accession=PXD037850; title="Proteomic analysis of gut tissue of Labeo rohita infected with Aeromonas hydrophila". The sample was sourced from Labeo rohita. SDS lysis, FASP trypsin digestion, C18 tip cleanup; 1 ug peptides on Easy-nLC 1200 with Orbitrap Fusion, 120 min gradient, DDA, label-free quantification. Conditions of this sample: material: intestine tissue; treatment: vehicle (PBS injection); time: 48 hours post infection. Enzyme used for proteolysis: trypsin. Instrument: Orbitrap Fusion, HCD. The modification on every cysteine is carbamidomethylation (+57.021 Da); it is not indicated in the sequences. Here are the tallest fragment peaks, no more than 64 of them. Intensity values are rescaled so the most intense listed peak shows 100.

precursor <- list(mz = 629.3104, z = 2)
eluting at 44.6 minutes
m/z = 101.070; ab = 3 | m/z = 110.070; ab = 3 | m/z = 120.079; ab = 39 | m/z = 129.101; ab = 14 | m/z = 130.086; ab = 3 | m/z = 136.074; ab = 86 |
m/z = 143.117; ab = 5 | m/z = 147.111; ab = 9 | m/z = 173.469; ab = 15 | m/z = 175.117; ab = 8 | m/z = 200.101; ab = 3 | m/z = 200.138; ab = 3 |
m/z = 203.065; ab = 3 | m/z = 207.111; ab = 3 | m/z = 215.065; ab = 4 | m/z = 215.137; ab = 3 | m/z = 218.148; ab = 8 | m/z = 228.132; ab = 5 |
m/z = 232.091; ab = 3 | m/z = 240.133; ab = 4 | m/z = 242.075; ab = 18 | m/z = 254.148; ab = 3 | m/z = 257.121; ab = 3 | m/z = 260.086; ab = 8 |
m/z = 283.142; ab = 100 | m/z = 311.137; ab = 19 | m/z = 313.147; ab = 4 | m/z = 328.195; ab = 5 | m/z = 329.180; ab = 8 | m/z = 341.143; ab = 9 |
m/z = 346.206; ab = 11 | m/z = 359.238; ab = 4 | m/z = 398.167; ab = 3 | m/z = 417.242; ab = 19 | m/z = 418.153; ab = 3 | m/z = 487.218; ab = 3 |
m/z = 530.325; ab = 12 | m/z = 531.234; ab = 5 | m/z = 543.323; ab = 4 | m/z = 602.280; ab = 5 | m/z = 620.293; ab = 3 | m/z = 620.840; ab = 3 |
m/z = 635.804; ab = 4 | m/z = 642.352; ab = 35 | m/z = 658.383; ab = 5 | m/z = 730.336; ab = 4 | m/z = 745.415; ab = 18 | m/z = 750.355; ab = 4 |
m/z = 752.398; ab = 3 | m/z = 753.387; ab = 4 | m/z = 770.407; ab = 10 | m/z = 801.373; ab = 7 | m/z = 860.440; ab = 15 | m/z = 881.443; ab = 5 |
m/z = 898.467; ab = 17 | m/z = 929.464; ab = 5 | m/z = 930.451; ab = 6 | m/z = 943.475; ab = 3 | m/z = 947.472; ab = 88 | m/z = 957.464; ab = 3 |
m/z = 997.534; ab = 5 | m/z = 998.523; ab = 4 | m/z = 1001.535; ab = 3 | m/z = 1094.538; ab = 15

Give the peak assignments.
147.111: y1 +K, 218.148: y2 +A, 346.206: y3 +Q, 417.242: y4 +A, 530.325: y5 +L, 658.383: y6 +Q, 745.415: y7 +S, 860.440: y8 +D, 947.472: y9 +S, 1094.538: y10 +F, 311.137: b2 +YF, 398.167: b3 +S, 129.101: y1-H2O, 130.086: y1-NH3, 200.138: y2-H2O, 328.195: y3-H2O, 329.180: y3-NH3, 929.464: y9-H2O, 930.451: y9-NH3, 283.142: a2, 620.293: prec-H2O²⁺, 200.101: int. AQ, 203.065: int. SD, 418.153: int. SDSQ, 101.070: Imm-Q, 120.079: Imm-F, 136.074: Imm-Y

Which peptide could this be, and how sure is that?
YFSDSQLAQAK (0.99)

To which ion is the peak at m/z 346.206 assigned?
The ion y3 gives the peak at m/z 346.206; it corresponds to the last 3 residues (QAK), charge 1+.

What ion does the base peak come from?
The m/z 283.142 peak is a2, meaning the first 2 residues (YF), charge 1+, minus CO.